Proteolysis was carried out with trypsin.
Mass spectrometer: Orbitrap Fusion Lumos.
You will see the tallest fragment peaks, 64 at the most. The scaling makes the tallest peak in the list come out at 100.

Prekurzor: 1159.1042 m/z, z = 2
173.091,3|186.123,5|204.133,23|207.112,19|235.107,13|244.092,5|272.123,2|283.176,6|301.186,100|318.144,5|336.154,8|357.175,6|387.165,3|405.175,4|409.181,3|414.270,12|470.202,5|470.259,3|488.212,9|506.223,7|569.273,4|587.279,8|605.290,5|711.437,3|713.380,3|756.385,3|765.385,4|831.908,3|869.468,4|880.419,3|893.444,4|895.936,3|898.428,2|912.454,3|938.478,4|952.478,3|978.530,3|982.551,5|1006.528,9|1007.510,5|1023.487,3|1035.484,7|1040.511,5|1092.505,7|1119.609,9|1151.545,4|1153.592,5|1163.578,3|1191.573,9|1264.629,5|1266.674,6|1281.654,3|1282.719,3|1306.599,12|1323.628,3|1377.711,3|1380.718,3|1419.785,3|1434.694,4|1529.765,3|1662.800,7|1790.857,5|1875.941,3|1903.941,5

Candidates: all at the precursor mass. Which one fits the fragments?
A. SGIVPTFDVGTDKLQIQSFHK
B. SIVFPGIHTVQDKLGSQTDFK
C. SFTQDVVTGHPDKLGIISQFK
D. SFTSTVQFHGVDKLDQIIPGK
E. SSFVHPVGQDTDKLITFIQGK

D, that is, SFTSTVQFHGVDKLDQIIPGK. The b and y ion matches total 0 for A, 0 for B, 2 for C, 19 for D and 2 for E.

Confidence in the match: firm, 99%
Fragment assignments:
301.186,y3
204.133,y2
207.112,a2
235.107,b2
1306.599,b12
414.270,y4
1191.573,b11
336.154,b3
587.279,b11-H2O^2+
1662.800,b15
1035.484,b9
1092.505,b10
506.223,b5-H2O
283.176,y3-H2O
357.175,int LDQ
1903.941,b17
605.290,b6-H2O
244.092,int DQ
186.123,y2-H2O
318.144,b3-H2O
1790.857,b16
765.385,b14-H2O^2+
405.175,b4-H2O
1434.694,b13
1419.785,y13
831.908,b15^2+
1163.578,a11
1875.941,a17
1529.765,b14-H2O
895.936,b16^2+
470.259,int LDQI
880.419,b8-H2O
952.478,b17^2+
409.181,int HGVD
1282.719,y12
272.123,int GVD
898.428,b8